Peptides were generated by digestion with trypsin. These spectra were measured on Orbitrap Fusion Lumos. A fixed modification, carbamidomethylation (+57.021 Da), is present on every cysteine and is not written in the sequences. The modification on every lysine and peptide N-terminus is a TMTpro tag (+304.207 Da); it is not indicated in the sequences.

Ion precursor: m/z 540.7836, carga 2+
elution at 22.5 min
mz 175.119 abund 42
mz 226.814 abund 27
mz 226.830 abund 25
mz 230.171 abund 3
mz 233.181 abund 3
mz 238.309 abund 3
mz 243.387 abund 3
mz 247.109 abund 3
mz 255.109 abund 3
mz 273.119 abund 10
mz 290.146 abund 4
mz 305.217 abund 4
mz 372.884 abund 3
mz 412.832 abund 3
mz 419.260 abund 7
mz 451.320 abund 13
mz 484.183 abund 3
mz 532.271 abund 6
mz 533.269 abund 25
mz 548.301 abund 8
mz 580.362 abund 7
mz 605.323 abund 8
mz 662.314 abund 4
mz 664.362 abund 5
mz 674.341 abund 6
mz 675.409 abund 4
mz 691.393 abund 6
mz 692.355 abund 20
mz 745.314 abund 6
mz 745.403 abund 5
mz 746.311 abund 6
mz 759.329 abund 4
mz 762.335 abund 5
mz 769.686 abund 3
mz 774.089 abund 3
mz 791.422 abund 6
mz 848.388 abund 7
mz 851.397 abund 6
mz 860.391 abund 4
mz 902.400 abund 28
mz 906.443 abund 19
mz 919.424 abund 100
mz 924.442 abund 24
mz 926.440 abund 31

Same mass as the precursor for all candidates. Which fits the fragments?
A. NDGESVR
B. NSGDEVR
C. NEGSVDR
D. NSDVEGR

Candidate C, NEGSVDR. For the b and y ions, the match counts are 4 for A, 4 for B, 10 for C and 4 for D.

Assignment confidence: firm, 99%
Peak identities: 175.119 = y1; 290.146 = y2; 533.269 = y5; 662.314 = y6; 419.260 = b1; 548.301 = b2; 605.323 = b3; 692.355 = b4; 791.422 = b5; 906.443 = b6; 273.119 = y2-NH3; 674.341 = b4-H2O; 664.362 = a4; 532.271 = prec-NH3++; 305.217 = intact tag